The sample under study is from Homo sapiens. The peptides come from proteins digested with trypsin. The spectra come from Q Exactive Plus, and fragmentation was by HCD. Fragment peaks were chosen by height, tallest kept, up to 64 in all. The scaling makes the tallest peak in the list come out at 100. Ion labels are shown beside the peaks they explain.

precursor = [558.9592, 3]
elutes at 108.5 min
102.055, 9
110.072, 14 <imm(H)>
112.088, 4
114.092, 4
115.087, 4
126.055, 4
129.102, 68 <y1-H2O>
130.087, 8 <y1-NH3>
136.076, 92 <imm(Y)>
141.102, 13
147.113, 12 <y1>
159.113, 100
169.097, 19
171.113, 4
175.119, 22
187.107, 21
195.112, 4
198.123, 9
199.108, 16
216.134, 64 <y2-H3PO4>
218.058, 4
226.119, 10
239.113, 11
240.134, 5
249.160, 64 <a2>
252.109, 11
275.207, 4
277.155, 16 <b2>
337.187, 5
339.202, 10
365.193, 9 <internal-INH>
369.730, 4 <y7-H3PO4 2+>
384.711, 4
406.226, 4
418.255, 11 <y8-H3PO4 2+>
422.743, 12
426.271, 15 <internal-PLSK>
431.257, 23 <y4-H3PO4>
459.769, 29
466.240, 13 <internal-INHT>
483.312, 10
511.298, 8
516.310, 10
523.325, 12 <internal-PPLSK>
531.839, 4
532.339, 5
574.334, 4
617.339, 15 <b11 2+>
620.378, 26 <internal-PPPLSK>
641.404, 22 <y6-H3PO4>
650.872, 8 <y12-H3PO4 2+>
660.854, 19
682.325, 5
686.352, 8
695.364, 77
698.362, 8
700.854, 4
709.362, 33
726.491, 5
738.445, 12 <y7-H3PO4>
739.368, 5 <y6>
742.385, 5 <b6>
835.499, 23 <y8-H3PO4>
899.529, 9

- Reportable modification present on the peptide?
  Affirmative: phosphorylation on S13.

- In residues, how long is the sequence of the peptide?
  14 residues.

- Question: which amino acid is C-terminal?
  Lysine, symbol K.

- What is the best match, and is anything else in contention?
    LYINHTPPPLSKS[+79.9663]K	95%
  LYINHTPPPLS[+79.9663]KSK	5%
Same sequence; the site is what is uncertain.

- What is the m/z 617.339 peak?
  The ion b11 2+ gives the peak at m/z 617.339; it corresponds to the first 11 residues (LYINHTPPPLS), charge 2+.

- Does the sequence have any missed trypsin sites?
  Yes: after K12 (1 in all).

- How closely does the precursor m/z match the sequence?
  The calculated m/z is 558.9587, so the error is +0.9 ppm.

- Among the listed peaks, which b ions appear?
  b2, b6 and b11.